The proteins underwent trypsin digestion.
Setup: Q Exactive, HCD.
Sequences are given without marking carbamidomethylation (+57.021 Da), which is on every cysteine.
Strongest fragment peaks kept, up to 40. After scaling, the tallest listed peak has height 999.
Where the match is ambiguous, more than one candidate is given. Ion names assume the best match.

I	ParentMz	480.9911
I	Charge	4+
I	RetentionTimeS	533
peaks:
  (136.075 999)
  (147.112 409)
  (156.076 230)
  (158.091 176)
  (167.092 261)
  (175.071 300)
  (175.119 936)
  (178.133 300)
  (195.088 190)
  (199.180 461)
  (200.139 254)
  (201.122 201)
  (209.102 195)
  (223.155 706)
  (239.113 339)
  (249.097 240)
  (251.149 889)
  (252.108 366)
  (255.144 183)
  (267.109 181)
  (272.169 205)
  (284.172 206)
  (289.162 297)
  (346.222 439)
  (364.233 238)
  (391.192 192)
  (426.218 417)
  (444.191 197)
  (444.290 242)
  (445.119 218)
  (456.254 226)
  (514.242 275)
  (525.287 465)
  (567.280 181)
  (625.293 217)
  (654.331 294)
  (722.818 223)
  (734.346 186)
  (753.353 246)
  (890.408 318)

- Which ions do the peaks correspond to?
  158.091 y1-17 | 175.119 y1 | 223.155 a2 | 251.149 b2 | 252.108 internal GGH | 289.162 y2 | 346.222 b3-18 | 364.233 b3 | 426.218 y3 | 525.287 y4 | 654.331 y5 | 722.818 y13(2+)

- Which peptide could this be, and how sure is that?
  HLLITGGHGDEHEVHNR
Confidence: near certain, 99%